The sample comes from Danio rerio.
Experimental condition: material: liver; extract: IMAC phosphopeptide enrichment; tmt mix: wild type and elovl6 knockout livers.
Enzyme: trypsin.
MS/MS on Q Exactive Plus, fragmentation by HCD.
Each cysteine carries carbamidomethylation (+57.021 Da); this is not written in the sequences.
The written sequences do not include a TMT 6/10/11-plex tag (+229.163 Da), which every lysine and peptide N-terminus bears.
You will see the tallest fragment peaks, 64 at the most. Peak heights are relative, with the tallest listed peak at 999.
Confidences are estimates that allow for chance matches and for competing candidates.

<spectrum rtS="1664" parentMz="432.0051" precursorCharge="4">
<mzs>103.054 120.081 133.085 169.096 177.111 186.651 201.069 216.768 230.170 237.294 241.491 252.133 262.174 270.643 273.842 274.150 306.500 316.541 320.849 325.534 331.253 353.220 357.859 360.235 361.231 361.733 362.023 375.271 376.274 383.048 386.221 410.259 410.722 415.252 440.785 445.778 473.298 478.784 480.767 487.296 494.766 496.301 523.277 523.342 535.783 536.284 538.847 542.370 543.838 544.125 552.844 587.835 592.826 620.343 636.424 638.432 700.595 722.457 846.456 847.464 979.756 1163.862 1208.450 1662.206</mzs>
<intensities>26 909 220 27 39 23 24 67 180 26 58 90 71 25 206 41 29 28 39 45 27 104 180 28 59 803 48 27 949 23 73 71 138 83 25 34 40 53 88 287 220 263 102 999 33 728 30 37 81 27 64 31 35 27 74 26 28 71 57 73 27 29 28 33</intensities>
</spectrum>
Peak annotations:
120.081 → F immonium
169.096 → internal PA
230.170 → whole tag
262.174 → y2++
274.150 → b4+++
306.500 → b5+++
360.235 → y4-H2O++
361.733 → b4-H3PO4++
376.274 → y1
410.259 → b5-H3PO4++
410.722 → b4++
445.778 → b6-H3PO4++
494.766 → b6++
496.301 → b7-H3PO4++
523.342 → y2
536.284 → b7-H2O++
542.370 → b2
552.844 → b8-H3PO4++
592.826 → b8-H2O++
636.424 → y3
722.457 → b4-H3PO4
Candidate: RRPT(ph)PATLFK (prob. 0.99)
Mods: phosphorylation on T4
Chemical formula: C70[13C]8H132N19[15N]2O20P
Backbone bonds with an ion: 7 of 9
From protein: Protein phosphatase 1 regulatory subunit 1B (ppp1r1b, E7F7T1)
Location: 42-51
Precursor neutral mass: 1723.991 Da